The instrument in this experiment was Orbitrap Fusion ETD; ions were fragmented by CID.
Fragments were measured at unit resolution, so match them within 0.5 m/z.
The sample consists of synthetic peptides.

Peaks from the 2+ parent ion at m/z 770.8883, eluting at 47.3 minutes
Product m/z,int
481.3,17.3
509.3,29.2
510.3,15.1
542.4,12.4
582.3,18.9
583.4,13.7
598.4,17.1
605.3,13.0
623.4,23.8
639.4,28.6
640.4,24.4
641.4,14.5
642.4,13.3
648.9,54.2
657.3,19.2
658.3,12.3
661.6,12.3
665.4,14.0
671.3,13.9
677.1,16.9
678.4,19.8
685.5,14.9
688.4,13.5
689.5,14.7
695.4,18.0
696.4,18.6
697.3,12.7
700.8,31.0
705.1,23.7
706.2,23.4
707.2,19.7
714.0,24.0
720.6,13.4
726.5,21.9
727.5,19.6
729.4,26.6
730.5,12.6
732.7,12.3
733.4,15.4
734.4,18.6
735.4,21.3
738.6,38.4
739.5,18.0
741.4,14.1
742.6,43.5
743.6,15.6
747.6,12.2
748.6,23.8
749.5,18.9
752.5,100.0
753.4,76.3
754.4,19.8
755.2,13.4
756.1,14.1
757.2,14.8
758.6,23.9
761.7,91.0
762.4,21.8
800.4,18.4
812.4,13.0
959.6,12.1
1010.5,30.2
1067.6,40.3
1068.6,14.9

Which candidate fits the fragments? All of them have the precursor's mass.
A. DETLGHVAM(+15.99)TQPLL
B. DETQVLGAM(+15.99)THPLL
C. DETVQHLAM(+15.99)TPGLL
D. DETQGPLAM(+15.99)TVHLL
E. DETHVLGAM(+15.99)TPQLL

Candidate D, DETQGPLAM(+15.99)TVHLL.

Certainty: 99%
Explained peaks: 481.3 y4 | 582.3 y5 +T | 729.4 y6 +M(+15.99) | 800.4 y7 +A | 1010.5 y9 +PL | 1067.6 y10 +G | 741.4 b7 | 812.4 b8 +A | 648.9 y12++ or b12++ | 761.7 prec-H2O++ | 730.5 y6 isotope | 1068.6 y10 isotope